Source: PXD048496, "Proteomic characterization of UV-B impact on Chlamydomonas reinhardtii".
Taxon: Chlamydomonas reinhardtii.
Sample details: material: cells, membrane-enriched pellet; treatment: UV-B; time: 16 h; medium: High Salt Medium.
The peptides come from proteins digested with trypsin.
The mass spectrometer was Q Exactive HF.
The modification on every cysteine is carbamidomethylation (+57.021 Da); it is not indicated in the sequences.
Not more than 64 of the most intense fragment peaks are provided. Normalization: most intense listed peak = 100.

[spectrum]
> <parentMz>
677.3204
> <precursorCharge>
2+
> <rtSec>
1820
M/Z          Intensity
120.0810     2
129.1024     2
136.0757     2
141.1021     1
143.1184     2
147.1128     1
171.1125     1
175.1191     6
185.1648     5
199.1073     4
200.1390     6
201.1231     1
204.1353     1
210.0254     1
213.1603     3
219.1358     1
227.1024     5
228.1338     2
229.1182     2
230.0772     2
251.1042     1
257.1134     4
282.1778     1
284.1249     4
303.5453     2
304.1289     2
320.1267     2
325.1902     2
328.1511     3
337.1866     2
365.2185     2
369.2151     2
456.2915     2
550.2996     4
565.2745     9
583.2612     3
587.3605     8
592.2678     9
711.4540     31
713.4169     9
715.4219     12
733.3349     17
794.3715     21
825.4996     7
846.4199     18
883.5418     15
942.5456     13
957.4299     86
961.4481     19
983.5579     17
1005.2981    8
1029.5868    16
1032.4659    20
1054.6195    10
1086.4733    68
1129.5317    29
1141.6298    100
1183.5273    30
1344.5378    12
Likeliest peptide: VAPEYDEFVER
P(correct): 0.99
Lower-ranked matches: none found
Modified residues: none
Error: +1.0 ppm
Explained intensity: 38%
Bonds covered: 6 of 10
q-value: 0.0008
Protein: Thiaminase-2/PQQC domain-containing protein (CHLRE_09g407600v5, A0A2K3DFF7)
Location: 165-175
Residues the ladder does not order: V1-A2, D6-E7, F8-E10
Marked peaks: [(120.0810, "imm F"), (136.0757, "imm Y"), (143.1184, "a2"), (171.1125, "b2"), (175.1191, "y1"), (550.2996, "y4"), (583.2612, "y9-18^2"), (592.2678, "y9^2"), (794.3715, "y6"), (957.4299, "y7"), (1032.4659, "b9-18"), (1086.4733, "y8"), (1183.5273, "y9")]